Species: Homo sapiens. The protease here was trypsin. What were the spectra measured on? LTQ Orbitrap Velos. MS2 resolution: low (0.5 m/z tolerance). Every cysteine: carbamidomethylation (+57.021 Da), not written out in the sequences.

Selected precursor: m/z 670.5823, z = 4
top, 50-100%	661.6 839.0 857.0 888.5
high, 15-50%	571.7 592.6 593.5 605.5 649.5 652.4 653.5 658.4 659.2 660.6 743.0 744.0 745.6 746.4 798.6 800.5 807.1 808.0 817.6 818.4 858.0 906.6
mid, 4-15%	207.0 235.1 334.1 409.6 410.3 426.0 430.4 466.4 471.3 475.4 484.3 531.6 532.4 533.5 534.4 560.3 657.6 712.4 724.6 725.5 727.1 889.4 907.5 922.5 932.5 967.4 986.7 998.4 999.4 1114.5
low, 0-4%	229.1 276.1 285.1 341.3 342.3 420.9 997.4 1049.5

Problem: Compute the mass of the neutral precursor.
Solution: Result 2678.300 Da; calc: (m/z − 1.00728) × 4.

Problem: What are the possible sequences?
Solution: QLK(+8)DNTCVVEFQFMLPTSHPNR(+10) (0.99)

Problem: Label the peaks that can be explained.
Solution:
ion	m/z
y14++	857.0
y12++	743.0
y13++	807.1
y10++	605.5
y13-H2O++	798.6
y15++	906.6
b13-H2O++ or y7-H2O	800.5
y8++	466.4
b8++	484.3
b4-H2O or b8-H2O++	475.4
b12-H2O++	727.1
y16++	986.7
b15-H2O++	922.5
b8	967.4
b9-NH3	1049.5